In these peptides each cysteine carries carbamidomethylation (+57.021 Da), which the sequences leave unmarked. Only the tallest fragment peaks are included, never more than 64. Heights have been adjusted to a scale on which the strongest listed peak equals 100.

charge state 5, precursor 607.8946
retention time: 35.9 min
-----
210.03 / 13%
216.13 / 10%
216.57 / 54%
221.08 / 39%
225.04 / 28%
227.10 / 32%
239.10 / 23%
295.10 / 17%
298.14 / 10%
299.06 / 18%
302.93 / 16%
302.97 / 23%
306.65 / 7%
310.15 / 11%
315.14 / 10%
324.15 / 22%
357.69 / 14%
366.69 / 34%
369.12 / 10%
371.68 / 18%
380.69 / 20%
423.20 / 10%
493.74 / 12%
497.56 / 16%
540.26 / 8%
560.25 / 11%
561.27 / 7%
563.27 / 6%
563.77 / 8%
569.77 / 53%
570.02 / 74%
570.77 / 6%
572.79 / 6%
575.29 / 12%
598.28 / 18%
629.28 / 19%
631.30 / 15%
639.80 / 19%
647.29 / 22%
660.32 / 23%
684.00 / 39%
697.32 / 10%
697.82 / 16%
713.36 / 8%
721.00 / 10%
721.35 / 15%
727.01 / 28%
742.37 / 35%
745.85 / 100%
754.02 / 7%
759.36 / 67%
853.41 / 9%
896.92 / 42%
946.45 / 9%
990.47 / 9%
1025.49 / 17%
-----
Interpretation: GEHVHSLPEASVSSKPDEGRTEQSSQTR - almost certain, 99%
Molecular formula: C123H199N41O49; Mass error: +0.9 ppm; Explained intensity: 58%; From protein: OTU domain-containing protein 4 (OTUD4, Q01804); Position in protein: 917-944; Order not shown by the fragments: G1-V4, G19-R28
Peak labels:
  216.13 int SK
  227.10 int PE
  298.14 int PEA
  315.14 b6-H2O++
  324.15 b6++
  371.68 b7-H2O++
  380.69 b7++
  423.20 b4
  493.74 b9++
  497.56 y13+++
  540.26 y14+++
  560.25 b5
  561.27 y5-NH3
  563.77 b11-H2O++
  575.29 y10++
  598.28 y16+++
  629.28 b6-H2O
  631.30 y17+++
  639.80 y11++
  647.29 b6
  660.32 y18+++
  684.00 y19+++
  697.32 y12++
  697.82 y12++ 13C
  727.01 y20+++
  742.37 b7-H2O
  745.85 y13++
  759.36 y21+++
  853.41 y15++
  896.92 y16++
  946.45 y17++
  1025.49 y19++

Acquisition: The analysed material came from Homo sapiens. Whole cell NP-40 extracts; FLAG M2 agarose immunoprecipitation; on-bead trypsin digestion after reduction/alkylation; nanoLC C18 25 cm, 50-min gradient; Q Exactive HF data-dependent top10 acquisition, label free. Recorded for this sample: strain: HEK293; material: cells; extract: FLAG immunoprecipitation. Proteolytic enzyme: trypsin. Instrument: Q Exactive HF (fragmentation by HCD).